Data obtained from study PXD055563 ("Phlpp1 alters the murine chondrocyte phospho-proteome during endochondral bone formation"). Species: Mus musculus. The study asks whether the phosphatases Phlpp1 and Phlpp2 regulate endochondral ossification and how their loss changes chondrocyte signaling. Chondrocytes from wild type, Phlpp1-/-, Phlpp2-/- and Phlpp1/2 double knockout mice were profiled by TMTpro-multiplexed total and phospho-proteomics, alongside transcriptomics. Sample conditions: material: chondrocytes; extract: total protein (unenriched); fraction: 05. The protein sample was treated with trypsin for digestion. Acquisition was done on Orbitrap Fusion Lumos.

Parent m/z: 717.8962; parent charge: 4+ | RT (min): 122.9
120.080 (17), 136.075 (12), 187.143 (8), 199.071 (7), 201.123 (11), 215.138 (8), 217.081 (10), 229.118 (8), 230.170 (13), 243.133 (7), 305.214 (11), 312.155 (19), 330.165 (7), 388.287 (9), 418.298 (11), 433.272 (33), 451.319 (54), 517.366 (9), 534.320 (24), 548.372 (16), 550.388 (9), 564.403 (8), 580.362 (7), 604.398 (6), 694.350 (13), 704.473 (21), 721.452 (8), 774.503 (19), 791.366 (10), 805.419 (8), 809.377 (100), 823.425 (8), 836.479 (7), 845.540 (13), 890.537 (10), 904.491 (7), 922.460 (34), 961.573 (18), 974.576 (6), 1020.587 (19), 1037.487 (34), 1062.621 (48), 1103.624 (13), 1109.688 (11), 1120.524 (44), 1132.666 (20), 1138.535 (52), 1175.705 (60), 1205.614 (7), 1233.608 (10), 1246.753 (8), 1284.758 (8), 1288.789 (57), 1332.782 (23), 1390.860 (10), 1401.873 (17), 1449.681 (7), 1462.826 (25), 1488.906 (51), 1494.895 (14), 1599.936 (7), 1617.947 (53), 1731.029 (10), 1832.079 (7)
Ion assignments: [(187.143, "int TL-CO"), (199.071, "int DT-H2O"), (201.123, "int SL"), (215.138, "int TL"), (217.081, "int DT"), (229.118, "int DL"), (243.133, "int LE"), (305.214, "cleaved tag"), (312.155, "int LDT-H2O"), (330.165, "int LDT"), (433.272, "b1+"), (451.319, "y1+"), (534.320, "b2+"), (548.372, "y2+"), (694.350, "b3+"), (704.473, "y3+"), (791.366, "b4-H2O+"), (809.377, "b4+"), (890.537, "y5+"), (922.460, "b5+"), (961.573, "y6+"), (1037.487, "b6+"), (1062.621, "y7+"), (1120.524, "b7-H2O+"), (1138.535, "b7+"), (1175.705, "y8+"), (1233.608, "b8-H2O+"), (1288.789, "y9+"), (1401.873, "y10+"), (1449.681, "b10-H2O+"), (1488.906, "y11+"), (1599.936, "y12-H2O+"), (1617.947, "y12+"), (1731.029, "y13+"), (1832.079, "y14+")]
Proposed peptide: (+304.21)-QTC(+57.02)DLDTLESLLLTAADRPK(+304.21)
Match probability: 0.99
Could also be: none found
PTMs: a TMTpro tag on the N-terminus, carbamidomethylation on C3 and a TMTpro tag on K20
Molecular formula: C111[13C]14H212N28[15N]4O41S
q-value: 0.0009
Observed mass: 2867.556 Da
Order taken from the database: A16-D17